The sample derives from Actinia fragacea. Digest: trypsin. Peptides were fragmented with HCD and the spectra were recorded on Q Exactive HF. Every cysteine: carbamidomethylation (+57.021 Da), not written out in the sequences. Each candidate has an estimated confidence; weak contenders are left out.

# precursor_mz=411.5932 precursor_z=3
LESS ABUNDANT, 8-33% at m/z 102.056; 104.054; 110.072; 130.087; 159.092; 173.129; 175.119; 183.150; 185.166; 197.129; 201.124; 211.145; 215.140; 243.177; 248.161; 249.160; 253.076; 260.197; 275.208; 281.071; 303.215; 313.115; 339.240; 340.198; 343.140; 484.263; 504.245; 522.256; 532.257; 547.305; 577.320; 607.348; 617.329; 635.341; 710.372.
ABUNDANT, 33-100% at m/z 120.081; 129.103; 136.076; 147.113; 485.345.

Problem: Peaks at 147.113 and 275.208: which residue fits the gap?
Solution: It works out to 128.095, which fits lysine (K) (residue mass 128.095).

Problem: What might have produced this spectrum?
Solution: KYETILPIKK, 99%

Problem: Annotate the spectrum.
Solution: E immonium 102.06, y1-H2O 129.10, y1-NH3 130.09, Y immonium 136.08, y1 147.11, y4²⁺ 243.18, y2 275.21, int. PIK 339.24, y4 485.35, b4-H2O 504.25, b4 522.26, a5 607.35, b5-H2O 617.33, b5 635.34

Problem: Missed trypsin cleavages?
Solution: Yes; the enzyme missed 2, after K1 and K9.

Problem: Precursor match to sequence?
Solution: Theoretical m/z 411.5919; mass error +3.0 ppm.

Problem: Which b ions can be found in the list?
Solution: b4 and b5.